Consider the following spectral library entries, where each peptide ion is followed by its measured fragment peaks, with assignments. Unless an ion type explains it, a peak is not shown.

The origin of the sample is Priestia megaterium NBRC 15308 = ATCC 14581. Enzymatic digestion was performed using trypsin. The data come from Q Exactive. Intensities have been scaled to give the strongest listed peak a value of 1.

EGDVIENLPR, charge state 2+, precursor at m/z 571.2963
```
741.424: 0.588 = y6
628.340: 1.000 = y5
610.331: 0.117 = y5-H2O
499.297: 0.692 = y4
482.272: 0.105 = y4-NH3
385.256: 0.215 = y3
383.156: 0.196 = b4-H2O
302.098: 0.330 = b3
284.087: 0.911 = b3-H2O
272.171: 0.977 = y2
255.145: 0.506 = y2-NH3
243.133: 0.110 = IE internal
215.139: 0.105 = IE-CO internal
175.119: 0.437 = y1
169.061: 0.402 = b2-H2O
158.092: 0.081 = y1-NH3
102.055: 0.156 = a1
88.040: 0.559 = D immonium
86.097: 0.600 = L/I immonium
84.045: 0.250 = E-H2O immonium
```
Estimated confidence: 99%

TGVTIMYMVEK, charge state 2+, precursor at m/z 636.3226
```
800.362: 0.161 = y6
669.322: 0.119 = y5
506.261: 0.172 = y4
426.150: 0.138 = MYM internal
375.224: 0.332 = y3
359.191: 0.101 = b4
341.182: 0.354 = b4-H2O
295.110: 0.422 = MY internal
276.154: 0.175 = y2
267.115: 0.185 = MY-CO internal
258.145: 0.698 = b3
240.134: 0.393 = b3-H2O
215.139: 0.147 = TI internal
201.124: 0.424 = VT internal
187.144: 0.365 = TI-CO internal
183.113: 0.202 = VT-H2O internal
173.128: 0.338 = VT-CO internal
159.076: 1.000 = b2
147.113: 0.311 = y1
136.076: 0.651 = Y immonium
131.081: 0.333 = a2
130.086: 0.215 = y1-NH3
129.102: 0.522 = y1-H2O
104.053: 0.182 = M immonium
```
Estimated confidence: 99%